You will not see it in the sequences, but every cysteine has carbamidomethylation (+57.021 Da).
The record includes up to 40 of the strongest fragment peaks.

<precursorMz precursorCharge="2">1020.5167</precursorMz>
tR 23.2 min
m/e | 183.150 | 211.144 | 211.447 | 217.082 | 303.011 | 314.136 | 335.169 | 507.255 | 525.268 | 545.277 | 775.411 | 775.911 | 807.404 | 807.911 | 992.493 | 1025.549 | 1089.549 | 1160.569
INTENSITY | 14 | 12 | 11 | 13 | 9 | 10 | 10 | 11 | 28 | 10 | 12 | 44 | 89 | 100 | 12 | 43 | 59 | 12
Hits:
#1 SEPLPPSATAPPPPGPM(ox)QPR [90%]
Elemental formula: C90H142N24O28S
Error: +2.1 ppm
From protein: Histone deacetylase 7 (HDAC7, Q8WUI4)
Protein's organism: Homo sapiens
Measured neutral mass: 2039.019 Da
Residues the ladder does not order: S1-E2, P5-T9, P12-R20
Labelled peaks: {"internal PL-CO": 183.150, "internal PL": 211.144, "b2": 217.082, "b3": 314.136, "internal PPSATA": 525.268, "y10^2+": 545.277, "y16-CH4SO^2+": 775.411, "y16^2+": 807.404, "y16^2+ isotope": 807.911, "y9": 992.493, "y10-CH4SO": 1025.549, "y10": 1089.549, "y11": 1160.569}

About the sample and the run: Source organism: Homo sapiens. Sample conditions: strain: 5-8F nasopharyngeal carcinoma cell line; material: cell lysate; health: nasopharyngeal carcinoma; extract: anti-EphA2 co-immunoprecipitate, SDS-PAGE in-gel tryptic digest. The peptides come from proteins digested with trypsin. Setup: Q Exactive, HCD.